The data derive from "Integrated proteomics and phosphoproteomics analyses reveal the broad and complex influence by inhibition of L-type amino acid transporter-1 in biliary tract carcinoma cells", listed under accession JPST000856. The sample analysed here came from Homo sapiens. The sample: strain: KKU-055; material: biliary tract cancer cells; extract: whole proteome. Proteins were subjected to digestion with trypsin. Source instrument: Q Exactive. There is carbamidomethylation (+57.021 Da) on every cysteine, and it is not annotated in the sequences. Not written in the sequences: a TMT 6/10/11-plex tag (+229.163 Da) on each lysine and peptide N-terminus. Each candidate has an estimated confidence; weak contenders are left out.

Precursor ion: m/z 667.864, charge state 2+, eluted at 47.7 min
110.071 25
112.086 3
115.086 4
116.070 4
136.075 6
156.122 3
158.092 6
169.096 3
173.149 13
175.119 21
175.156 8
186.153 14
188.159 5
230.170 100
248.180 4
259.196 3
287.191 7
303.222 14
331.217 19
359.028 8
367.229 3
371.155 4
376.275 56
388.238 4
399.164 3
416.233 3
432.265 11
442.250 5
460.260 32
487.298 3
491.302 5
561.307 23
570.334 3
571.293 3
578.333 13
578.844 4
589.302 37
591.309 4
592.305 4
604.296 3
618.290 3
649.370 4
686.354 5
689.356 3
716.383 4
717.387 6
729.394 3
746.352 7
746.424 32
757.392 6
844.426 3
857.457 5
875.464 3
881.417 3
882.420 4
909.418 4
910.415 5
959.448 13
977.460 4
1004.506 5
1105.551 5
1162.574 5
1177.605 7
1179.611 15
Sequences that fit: {"TEEPASDK": "99%"}
Mods: only the fixed ones | Calculated mass: 1333.7131 Da | Explained intensity: 62% | Cleavages seen: 7 of 7 | Protein's organism: Homo sapiens
Fragment assignments:
110.071 25 ?
112.086 3 ?
115.086 4 ?
116.070 4 ?
136.075 6 ?
156.122 3 ?
158.092 6 ?
169.096 3 internal PA
173.149 13 ?
175.119 21 ?
175.156 8 ?
186.153 14 ?
188.159 5 ?
230.170 100 tag ion
248.180 4 ?
259.196 3 ?
287.191 7 ?
303.222 14 a(1)
331.217 19 b(1)
359.028 8 ?
367.229 3 ?
371.155 4 internal PASD
376.275 56 y(1)
388.238 4 ?
399.164 3 ?
416.233 3 ?
432.265 11 a(2)
442.250 5 b(2)-18
460.260 32 b(2)
487.298 3 ?
491.302 5 y(2)
561.307 23 a(3)
570.334 3 ?
571.293 3 b(3)-18
578.333 13 y(3)
578.844 4 ?
589.302 37 b(3)
591.309 4 ?
592.305 4 ?
604.296 3 ?
618.290 3 ?
649.370 4 y(4)
686.354 5 b(4)
689.356 3 ?
716.383 4 ?
717.387 6 ?
729.394 3 y(5)-17
746.352 7 ?
746.424 32 y(5)
757.392 6 b(5)
844.426 3 b(6)
857.457 5 y(6)-18
875.464 3 y(6)
881.417 3 ?
882.420 4 ?
909.418 4 ?
910.415 5 ?
959.448 13 b(7)
977.460 4 ?
1004.506 5 y(7)
1105.551 5 ?
1162.574 5 ?
1177.605 7 ?
1179.611 15 ?